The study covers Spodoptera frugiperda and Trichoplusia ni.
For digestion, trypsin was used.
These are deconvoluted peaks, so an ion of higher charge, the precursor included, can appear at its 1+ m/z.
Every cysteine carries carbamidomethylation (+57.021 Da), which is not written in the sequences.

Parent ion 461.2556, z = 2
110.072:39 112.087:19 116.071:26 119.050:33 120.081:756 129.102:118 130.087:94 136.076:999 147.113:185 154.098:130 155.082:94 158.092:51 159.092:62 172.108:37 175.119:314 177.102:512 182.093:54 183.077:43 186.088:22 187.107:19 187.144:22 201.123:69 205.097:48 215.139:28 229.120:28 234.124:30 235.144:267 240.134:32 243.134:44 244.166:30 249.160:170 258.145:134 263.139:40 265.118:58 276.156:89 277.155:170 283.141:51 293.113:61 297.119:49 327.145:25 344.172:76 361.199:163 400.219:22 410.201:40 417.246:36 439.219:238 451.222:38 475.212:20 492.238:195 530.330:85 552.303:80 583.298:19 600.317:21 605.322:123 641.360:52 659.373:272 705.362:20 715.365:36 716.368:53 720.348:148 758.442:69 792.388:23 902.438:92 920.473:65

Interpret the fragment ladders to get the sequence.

The precursor is at m/z 461.2556, its charge is 2+, and its neutral mass is 920.497 Da.

The y ladder begins at 19.018 (water plus a proton) and is read from the C-terminus:
y1 175.119: +156.101 = R
y3 417.246: +242.127 = a gap (could be E + L/I, or K + N, in either order)
y4 530.330: +113.084 = L/I
y5 659.373: +129.043 = E
y6 758.442: +99.069 = V
Whole peptide (MH+) minus the last y ion: 163.06 = Y

Combined: YVEL[gap 242.127]R. These steps give only the mass of each gap. Mass does not tell L from I, so L stands for either.

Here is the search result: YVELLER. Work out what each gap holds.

LE weighs 242.127, for the gap of 242.127.
The peptide's calculated mass is 920.497 Da.

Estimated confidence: 95%
Peak assignments: imm. Y (136.076); y1 (175.119); y5 (659.373); a2 (235.144); y4 (530.330); y6 (758.442); y5-H2O (641.360); y1-NH3 (158.092); b2 (263.139); y3 (417.246); y3-NH3 (400.219); imm. R-NH3 (112.087)